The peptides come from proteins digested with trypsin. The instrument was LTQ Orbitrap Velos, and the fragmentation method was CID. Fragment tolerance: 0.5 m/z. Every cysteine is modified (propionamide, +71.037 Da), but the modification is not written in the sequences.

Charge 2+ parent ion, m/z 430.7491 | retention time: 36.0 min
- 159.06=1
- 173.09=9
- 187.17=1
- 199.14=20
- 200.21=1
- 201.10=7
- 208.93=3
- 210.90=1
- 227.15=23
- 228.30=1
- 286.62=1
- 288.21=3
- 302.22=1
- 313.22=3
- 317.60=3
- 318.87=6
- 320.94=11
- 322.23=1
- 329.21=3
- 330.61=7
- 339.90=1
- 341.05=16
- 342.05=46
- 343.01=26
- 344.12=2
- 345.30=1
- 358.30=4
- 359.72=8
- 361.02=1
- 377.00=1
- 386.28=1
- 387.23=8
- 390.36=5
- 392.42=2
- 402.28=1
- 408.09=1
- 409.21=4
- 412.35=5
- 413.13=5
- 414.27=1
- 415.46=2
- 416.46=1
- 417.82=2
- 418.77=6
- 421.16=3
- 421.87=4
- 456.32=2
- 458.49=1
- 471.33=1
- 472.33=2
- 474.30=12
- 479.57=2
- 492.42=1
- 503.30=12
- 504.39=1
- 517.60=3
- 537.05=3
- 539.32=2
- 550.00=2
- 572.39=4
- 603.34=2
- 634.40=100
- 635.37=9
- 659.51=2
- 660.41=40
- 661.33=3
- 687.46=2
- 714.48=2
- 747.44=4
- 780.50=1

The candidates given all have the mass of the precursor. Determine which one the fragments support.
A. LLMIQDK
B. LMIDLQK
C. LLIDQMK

The answer is A. The b and y ions that match come to 9 for A, 4 for B and 6 for C.

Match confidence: good
Interpreted peaks:
- y3, 390.36
- y4, 503.30
- y5, 634.40
- y6, 747.44
- b2, 227.15
- b3, 358.30
- a2, 199.14
- p-18^2, 421.87
- y4 isotope, 504.39
- y5 isotope, 635.37